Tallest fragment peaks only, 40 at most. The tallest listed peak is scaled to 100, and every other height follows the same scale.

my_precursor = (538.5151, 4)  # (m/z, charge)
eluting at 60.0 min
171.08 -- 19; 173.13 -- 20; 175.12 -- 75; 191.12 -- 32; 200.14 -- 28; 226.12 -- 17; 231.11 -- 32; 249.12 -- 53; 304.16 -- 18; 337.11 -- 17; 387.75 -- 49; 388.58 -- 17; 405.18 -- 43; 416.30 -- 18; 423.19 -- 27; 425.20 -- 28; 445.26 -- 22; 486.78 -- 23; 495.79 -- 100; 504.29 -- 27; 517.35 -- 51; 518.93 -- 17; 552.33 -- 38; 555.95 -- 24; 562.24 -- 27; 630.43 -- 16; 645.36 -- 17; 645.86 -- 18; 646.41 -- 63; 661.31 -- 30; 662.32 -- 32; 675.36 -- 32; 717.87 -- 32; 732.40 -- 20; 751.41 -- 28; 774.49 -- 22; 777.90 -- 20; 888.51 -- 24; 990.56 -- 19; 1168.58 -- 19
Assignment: [Gln->pyro-Glu]-QNELESC[Carbamidomethyl]QYKEEITKLR - fairly confident, 90%
Elemental formula: C91H147N25O33S; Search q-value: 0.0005; Residues the ladder does not order: Q1-E5, S6-K10, K15-L16
Annotated peaks: 175.12: y1 | 517.35: y4 | 200.14: y3-NH3++ | 888.51: y7 | 777.90: y12++ | 416.30: y3 | 645.86: y10-NH3++ | 645.36: y10-H2O++ | 337.11: b3-H2O | 518.93: y12+++ | 630.43: y5

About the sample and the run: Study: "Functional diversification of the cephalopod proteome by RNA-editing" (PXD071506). Species listed for the study: Homo sapiens and Doryteuthis pealeii. Enzyme used for proteolysis: trypsin. Setup: Orbitrap Exploris 480, HCD.